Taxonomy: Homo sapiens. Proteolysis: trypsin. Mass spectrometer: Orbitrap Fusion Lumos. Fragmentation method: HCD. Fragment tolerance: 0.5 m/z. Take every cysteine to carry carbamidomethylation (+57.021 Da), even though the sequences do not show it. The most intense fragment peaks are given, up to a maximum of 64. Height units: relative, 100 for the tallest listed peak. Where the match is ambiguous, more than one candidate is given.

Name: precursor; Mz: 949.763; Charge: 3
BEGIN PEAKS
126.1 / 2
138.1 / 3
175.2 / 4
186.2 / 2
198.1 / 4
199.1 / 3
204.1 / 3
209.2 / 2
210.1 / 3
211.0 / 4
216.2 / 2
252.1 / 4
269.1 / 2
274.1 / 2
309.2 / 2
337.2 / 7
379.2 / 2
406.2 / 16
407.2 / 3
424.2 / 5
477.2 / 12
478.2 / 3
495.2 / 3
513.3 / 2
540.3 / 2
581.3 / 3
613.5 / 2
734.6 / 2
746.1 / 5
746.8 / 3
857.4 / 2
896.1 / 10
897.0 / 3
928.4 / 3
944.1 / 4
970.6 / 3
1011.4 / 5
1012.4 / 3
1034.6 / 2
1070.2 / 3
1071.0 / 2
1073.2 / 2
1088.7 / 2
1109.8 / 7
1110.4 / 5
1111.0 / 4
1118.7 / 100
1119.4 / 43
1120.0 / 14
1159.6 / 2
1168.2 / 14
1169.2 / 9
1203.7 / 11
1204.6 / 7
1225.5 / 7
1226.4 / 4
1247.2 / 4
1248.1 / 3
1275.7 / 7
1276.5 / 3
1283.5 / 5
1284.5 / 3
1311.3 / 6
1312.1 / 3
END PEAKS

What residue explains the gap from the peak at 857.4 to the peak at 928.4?
The gap equals 71.0 and corresponds to alanine (A), which has a residue mass of 71.0.

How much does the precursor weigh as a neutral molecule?
Take the m/z, subtract 1.00728, multiply what remains by 3, and you get 2846.267 Da.

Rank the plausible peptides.
EPAGSAVPAQSRPCVDCHAFEFMQR
Posterior probability: 0.99

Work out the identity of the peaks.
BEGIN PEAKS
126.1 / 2 [unknown]
138.1 / 3 [unknown]
175.2 / 4 [y1]
186.2 / 2 [unknown]
198.1 / 4 [unknown]
199.1 / 3 [unknown]
204.1 / 3 [unknown]
209.2 / 2 [b2-H2O]
210.1 / 3 [unknown]
211.0 / 4 [unknown]
216.2 / 2 [unknown]
252.1 / 4 [unknown]
269.1 / 2 [unknown]
274.1 / 2 [unknown]
309.2 / 2 [unknown]
337.2 / 7 [b4-H2O]
379.2 / 2 [unknown]
406.2 / 16 [unknown]
407.2 / 3 [unknown]
424.2 / 5 [b5-H2O]
477.2 / 12 [unknown]
478.2 / 3 [unknown]
495.2 / 3 [b6-H2O]
513.3 / 2 [b6]
540.3 / 2 [unknown]
581.3 / 3 [y4]
613.5 / 2 [unknown]
734.6 / 2 [unknown]
746.1 / 5 [unknown]
746.8 / 3 [unknown]
857.4 / 2 [y6]
896.1 / 10 [unknown]
897.0 / 3 [unknown]
928.4 / 3 [y7]
944.1 / 4 [unknown]
970.6 / 3 [y15(2+)]
1011.4 / 5 [unknown]
1012.4 / 3 [unknown]
1034.6 / 2 [unknown]
1070.2 / 3 [unknown]
1071.0 / 2 [unknown]
1073.2 / 2 [unknown]
1088.7 / 2 [unknown]
1109.8 / 7 [unknown]
1110.4 / 5 [unknown]
1111.0 / 4 [unknown]
1118.7 / 100 [y18(2+)]
1119.4 / 43 [unknown]
1120.0 / 14 [unknown]
1159.6 / 2 [unknown]
1168.2 / 14 [y19(2+)]
1169.2 / 9 [unknown]
1203.7 / 11 [y20(2+)]
1204.6 / 7 [unknown]
1225.5 / 7 [y9]
1226.4 / 4 [y9 13C]
1247.2 / 4 [y21(2+)]
1248.1 / 3 [unknown]
1275.7 / 7 [y22(2+)]
1276.5 / 3 [unknown]
1283.5 / 5 [unknown]
1284.5 / 3 [unknown]
1311.3 / 6 [y23(2+)]
1312.1 / 3 [unknown]
END PEAKS

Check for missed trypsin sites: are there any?
The peptide contains none.

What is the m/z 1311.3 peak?
The ion observed at m/z 1311.3 is y23(2+). It represents the last 23 residues (AGSAVPAQSRPCVDCHAFEFMQR), charge 2+.

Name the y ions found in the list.
y1, y4, y6, y7, y9, y15, y18, y19, y20, y21, y22 and y23.

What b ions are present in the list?
b6.